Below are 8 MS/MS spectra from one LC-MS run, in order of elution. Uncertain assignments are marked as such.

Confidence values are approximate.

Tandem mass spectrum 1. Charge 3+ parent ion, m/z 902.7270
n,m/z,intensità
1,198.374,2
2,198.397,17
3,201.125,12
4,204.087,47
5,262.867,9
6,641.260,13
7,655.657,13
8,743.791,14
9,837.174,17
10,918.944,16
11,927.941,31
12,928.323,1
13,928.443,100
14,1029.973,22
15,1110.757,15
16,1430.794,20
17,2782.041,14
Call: no peptide assigned

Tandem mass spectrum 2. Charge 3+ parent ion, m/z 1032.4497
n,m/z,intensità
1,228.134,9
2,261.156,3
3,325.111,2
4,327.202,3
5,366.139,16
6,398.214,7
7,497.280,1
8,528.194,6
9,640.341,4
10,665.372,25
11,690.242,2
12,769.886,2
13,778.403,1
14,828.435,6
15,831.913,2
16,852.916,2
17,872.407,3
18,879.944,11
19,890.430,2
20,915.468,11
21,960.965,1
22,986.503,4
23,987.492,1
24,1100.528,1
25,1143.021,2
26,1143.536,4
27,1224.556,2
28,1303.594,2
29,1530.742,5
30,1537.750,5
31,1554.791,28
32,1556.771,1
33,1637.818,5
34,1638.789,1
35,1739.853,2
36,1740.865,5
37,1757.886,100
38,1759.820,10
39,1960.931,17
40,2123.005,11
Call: none found

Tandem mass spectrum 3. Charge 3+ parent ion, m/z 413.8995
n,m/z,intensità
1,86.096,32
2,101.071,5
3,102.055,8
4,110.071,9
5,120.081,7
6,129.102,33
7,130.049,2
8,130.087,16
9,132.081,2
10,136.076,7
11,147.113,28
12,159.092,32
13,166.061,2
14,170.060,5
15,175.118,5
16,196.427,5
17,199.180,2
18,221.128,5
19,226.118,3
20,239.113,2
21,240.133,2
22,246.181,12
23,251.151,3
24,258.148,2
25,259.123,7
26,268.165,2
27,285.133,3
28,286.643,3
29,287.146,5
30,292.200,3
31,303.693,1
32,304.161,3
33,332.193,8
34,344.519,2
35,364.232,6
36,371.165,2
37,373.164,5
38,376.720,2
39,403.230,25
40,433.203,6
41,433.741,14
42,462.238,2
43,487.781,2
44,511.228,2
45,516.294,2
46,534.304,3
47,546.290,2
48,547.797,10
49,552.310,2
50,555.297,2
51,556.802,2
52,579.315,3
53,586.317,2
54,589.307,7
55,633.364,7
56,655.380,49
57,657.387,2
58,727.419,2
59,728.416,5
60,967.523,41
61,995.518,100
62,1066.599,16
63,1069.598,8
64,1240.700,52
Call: IIHTSVWAGQK - high, 95%
Molecular formula: C57H90N16O15; Mass error: -0.4 ppm; Taxon: Sordaria macrospora
Fragment ions:
| m/z | ion |
|---|---|
| 147.113 | y1 |
| 332.193 | y3 |
| 403.230 | y4 |
| 589.307 | y5 |
| 364.232 | b3 |
| 552.310 | b5 |
| 129.102 | y1-H2O |
| 130.087 | y1-NH3 |
| 258.148 | y2-NH3 |
| 286.643 | y5-NH3^2+ |
| 995.518 | y9-H2O |
| 555.297 | y10-NH3^2+ |
| 534.304 | b5-H2O |
| 633.364 | b6-H2O |
| 199.180 | a2 |
| 239.113 | HT internal |
| 251.151 | IH internal |
| 86.096 | L/I immonium |
| 101.071 | Q immonium |
| 110.071 | H immonium |
| 159.092 | W immonium |

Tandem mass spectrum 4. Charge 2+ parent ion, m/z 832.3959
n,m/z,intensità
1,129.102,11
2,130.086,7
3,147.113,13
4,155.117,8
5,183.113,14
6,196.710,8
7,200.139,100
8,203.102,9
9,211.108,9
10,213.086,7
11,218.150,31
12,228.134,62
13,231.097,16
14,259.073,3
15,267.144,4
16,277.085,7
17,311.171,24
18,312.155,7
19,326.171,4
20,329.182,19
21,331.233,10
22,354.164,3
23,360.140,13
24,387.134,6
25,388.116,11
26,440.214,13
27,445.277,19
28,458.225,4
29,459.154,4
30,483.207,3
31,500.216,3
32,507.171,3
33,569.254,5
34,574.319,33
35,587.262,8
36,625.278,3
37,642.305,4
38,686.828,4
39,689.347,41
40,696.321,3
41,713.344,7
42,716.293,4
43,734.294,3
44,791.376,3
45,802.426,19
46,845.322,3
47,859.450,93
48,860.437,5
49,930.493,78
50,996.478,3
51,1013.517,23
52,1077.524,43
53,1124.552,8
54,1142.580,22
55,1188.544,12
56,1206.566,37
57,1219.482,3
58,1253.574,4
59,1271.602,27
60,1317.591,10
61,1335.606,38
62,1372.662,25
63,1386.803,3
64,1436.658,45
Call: unknown

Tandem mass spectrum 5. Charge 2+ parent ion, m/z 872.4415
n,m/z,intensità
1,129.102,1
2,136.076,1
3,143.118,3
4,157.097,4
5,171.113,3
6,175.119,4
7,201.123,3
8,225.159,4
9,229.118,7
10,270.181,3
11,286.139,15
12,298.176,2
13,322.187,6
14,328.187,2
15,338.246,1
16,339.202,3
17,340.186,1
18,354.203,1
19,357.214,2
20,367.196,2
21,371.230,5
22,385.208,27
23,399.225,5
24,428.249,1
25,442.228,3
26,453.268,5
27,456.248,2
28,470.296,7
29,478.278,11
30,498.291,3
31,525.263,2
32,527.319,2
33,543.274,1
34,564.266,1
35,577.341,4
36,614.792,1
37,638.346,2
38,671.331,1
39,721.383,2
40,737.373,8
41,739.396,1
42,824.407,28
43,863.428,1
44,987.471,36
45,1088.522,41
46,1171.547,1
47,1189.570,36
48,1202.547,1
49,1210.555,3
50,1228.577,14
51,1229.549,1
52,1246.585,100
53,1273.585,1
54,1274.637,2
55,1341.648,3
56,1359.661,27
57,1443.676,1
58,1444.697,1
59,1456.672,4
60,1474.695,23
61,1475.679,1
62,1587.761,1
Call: unidentified

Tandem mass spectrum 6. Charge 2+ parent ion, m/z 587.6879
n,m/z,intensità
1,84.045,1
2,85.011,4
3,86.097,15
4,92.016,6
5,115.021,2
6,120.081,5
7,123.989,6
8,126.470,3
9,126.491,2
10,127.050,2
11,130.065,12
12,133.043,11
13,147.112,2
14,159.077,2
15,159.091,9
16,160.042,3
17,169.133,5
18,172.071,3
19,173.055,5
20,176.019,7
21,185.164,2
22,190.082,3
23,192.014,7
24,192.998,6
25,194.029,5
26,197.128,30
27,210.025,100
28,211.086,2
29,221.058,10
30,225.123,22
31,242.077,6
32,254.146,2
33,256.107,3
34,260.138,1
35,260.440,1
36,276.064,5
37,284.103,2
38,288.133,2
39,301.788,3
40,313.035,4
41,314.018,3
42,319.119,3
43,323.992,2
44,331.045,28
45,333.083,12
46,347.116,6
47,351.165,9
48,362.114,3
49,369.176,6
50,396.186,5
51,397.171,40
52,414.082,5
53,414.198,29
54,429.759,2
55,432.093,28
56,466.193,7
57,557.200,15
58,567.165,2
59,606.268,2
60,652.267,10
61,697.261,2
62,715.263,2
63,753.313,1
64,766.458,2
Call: no peptide assigned

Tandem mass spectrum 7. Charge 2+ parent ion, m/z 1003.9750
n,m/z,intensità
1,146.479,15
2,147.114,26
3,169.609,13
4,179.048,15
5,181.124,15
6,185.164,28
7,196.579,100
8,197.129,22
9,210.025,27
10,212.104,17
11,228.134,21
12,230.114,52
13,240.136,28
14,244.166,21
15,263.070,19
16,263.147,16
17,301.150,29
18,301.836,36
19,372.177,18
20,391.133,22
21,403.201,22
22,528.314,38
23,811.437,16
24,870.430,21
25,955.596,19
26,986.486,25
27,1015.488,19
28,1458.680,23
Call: unidentified

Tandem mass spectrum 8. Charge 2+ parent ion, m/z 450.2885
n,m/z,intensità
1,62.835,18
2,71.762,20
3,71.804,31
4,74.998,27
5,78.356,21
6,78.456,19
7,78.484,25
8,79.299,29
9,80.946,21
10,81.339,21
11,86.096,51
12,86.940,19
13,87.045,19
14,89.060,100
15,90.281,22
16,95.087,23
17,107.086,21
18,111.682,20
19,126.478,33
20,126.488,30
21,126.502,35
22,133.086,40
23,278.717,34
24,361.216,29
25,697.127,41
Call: no reliable match

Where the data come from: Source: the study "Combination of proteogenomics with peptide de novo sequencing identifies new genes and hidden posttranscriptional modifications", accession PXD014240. Species sampled: Sordaria macrospora. Sample conditions: strain: R19027 (wild type); genotype: wild type; genome: PRJNA391581; material: mycelium; time: 7 days; medium: BMM liquid medium; method: trypsin digestion, pH 8. Enzyme used for proteolysis: trypsin.